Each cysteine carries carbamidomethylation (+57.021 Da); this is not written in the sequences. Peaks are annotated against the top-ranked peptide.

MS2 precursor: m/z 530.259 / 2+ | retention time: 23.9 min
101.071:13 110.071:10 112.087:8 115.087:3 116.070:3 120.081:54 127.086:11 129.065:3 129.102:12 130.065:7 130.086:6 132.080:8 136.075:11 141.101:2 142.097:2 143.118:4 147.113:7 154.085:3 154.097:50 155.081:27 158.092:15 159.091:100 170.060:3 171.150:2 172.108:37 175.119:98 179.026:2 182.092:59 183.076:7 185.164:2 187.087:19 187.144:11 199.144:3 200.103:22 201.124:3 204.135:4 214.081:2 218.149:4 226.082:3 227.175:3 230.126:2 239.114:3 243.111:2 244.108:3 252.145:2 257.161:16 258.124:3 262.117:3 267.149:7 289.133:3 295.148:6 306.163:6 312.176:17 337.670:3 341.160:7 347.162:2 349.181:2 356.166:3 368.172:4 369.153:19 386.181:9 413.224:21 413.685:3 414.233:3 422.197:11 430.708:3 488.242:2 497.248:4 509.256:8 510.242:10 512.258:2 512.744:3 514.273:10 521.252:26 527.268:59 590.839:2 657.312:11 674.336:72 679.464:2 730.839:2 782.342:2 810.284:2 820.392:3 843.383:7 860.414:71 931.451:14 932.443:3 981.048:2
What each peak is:
* 159.091 = immonium W
* 175.119 = y1
* 674.336 = y5
* 860.414 = y6
* 527.268 = y4
* 182.092 = b2-H2O
* 120.081 = immonium F
* 172.108 = a2
* 521.252 = precursor-H2O++
* 200.103 = b2
* 413.224 = y3
* 369.153 = b3-NH3
* 312.176 = y2
* 158.092 = y1-NH3
* 931.451 = y7
* 101.071 = a1
* 657.312 = y5-NH3
* 422.197 = y6-NH3++
* 510.242 = y4-NH3
* 110.071 = immonium H
* 386.181 = b3
* 112.087 = immonium R-NH3
* 509.256 = y4-H2O
* 843.383 = y6-NH3
* 183.076 = b2-NH3
* 295.148 = y2-NH3
* 368.172 = b3-H2O
* 337.670 = y5++
* 430.708 = y6++
* 239.114 = int(TH)
* 262.117 = int(FN)
* 258.124 = int(AW)
* 230.126 = int(AW-CO)
Possible identities:
  QAWFNTHR, 0.99
Mods: none
Molecular formula: C48H66N16O12
Share of listed intensity explained: 72%
Bond coverage: 7 of 7
Protein's organism: Homo sapiens

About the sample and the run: Species of origin: Homo sapiens. Sample conditions: run type: fraction series; strain: MHCC97H; material: cells; health: hepatocellular carcinoma; method: Q Exactive, data-dependent LC-MS/MS. Fragmentation method: HCD.